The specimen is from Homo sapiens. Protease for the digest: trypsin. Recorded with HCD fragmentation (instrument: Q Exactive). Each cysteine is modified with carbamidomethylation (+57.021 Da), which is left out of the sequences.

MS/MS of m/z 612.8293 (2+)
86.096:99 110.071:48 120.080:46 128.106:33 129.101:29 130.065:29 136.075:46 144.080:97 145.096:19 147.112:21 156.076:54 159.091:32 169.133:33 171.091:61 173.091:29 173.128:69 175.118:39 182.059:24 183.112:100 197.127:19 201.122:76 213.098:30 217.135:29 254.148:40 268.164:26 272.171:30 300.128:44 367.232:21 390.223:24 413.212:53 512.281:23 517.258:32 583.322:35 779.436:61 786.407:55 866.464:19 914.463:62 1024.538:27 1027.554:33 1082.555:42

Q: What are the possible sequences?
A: VTASSPVAVLSGH
Match confidence: 99%

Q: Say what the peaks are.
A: 183.11 (b2-H2O), 86.10 (imm(L/I)), 201.12 (b2), 173.13 (a2), 779.44 (y8), 156.08 (y1), 413.21 (y4), 110.07 (imm(H)), 300.13 (y3), 254.15 (b3-H2O), 583.32 (y6), 169.13 (int PV-CO), 213.10 (y2), 173.09 (int TA), 1024.54 (y11), 268.16 (int PVA), 390.22 (y8++), 512.28 (y5), 367.23 (int PVAV), 197.13 (int PV), 866.46 (y9), 145.10 (int TA-CO)

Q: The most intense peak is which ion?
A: m/z 183.112 is due to b2-H2O, that is, the first 2 residues (VT), charge 1+ after loss of water.

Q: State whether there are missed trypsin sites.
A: Zero missed sites.